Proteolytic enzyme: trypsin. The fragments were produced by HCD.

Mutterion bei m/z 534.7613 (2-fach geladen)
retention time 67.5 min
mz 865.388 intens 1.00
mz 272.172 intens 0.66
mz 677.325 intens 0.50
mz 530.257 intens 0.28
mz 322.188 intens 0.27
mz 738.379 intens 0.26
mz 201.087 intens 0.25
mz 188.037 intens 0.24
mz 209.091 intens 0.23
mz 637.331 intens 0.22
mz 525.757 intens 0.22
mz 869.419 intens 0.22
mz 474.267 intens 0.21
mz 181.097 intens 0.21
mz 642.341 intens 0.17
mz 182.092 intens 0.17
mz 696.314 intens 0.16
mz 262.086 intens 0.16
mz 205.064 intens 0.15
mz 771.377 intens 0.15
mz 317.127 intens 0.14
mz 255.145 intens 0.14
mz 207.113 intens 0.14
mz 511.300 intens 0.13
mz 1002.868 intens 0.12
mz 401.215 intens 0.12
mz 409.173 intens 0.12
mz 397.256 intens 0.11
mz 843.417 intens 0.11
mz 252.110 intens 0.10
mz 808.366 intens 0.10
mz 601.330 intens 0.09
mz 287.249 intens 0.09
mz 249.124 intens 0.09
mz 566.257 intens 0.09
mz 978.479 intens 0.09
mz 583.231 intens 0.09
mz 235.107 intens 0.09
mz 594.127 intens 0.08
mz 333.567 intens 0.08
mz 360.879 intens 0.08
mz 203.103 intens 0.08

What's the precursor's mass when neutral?
1067.508 Da, calculated as (m/z − 1.00728) × 2.

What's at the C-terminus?
It is arginine (R).

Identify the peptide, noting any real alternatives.
1) QAMTYAIDR (confidence 99%)

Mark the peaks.
b2-H2O (182.092), y4 (474.267), parent-H2O^2 (525.757), y5 (637.331), y6 (738.379), y7 (869.419)
Probably mixed in: GM[Oxidation]GMFEEPR (2+, m/z 535.23): b2 (205.064), b3 (262.086), y2 (272.172), y3 (401.215), y4 (530.257), y5 (677.325), y6 (808.366), y7 (865.388)